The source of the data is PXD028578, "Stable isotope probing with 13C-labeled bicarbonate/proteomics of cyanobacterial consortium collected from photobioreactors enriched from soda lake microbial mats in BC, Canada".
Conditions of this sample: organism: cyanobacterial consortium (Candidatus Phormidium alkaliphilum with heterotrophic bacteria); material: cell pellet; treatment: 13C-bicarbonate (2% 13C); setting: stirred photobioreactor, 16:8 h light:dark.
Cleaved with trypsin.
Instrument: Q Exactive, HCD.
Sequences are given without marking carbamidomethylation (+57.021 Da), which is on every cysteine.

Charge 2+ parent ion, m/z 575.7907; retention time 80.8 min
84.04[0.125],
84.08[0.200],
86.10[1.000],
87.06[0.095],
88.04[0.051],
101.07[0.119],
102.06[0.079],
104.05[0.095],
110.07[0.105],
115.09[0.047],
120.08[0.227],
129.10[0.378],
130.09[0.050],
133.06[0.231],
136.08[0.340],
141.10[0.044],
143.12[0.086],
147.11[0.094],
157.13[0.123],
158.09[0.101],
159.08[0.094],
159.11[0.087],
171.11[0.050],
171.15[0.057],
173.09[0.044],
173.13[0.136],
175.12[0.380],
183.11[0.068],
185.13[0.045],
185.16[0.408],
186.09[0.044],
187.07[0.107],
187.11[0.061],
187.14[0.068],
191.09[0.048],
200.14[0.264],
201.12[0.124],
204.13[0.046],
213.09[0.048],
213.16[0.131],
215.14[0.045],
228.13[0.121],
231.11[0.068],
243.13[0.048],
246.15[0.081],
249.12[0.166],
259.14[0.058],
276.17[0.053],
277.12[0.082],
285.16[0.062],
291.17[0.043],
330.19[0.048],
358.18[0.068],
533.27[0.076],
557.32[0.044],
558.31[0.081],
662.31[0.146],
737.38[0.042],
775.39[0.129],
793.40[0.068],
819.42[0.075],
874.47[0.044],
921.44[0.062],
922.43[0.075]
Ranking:
1. EFVLENQSGK - high
Modifications: none; Precursor error: +0.2 ppm; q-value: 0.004; Precursor neutral mass: 1149.567 Da; Order not shown by the fragments: E1-F2, N6-Q7
Fragment annotation: imm(E-H2O) (84.04), imm(K-NH3) (84.08), imm(L/I) (86.10), imm(N) (87.06), imm(Q) (101.07), a1 (102.06), imm(F) (120.08), y1-H2O (129.10), y1-NH3 (130.09), y1 (147.11), y2-NH3 (187.11), y2 (204.13), a2 (249.12), b2 (277.12), y3 (291.17), b3-H2O (358.18), y5 (533.27), y6 (662.31), y7 (775.39), y8 (874.47)